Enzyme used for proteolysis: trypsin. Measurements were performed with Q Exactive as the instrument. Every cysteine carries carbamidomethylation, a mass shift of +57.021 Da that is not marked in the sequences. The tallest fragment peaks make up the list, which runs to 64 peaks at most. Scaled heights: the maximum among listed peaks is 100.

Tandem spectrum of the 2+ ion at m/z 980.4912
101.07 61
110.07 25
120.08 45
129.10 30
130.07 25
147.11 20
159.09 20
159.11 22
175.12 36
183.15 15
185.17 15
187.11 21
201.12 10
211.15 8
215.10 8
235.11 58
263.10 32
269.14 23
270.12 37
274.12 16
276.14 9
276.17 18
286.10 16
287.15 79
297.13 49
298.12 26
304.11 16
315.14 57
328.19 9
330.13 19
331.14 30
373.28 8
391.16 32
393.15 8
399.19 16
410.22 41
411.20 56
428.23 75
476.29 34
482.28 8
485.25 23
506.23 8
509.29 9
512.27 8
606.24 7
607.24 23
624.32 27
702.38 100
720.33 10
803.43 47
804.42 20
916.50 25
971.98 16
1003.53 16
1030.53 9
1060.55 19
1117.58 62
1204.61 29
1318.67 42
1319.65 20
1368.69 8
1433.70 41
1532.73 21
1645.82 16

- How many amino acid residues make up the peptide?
  Number of residues: 18.

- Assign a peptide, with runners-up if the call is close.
    QWLVDNSGGSITPESITR (99%)

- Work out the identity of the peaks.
  a1 101.07
W immonium 159.09
y1 175.12
int(VD-CO) 187.11
int(SI) 201.12
int(VD) 215.10
y2 276.17
a2 287.15
b2-H2O 297.13
b2-NH3 298.12
b2 315.14
int(LVD) 328.19
b3-H2O 410.22
b3-NH3 411.20
b3 428.23
y4 476.29
b4-H2O 509.29
b5-H2O 624.32
y6 702.38
y7 803.43
y8 916.50
precursor-NH3^2 971.98
y9 1003.53
y10 1060.55
y11 1117.58
y12 1204.61
y13 1318.67
y14 1433.70
y15 1532.73
y16 1645.82

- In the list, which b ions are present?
  b2 and b3.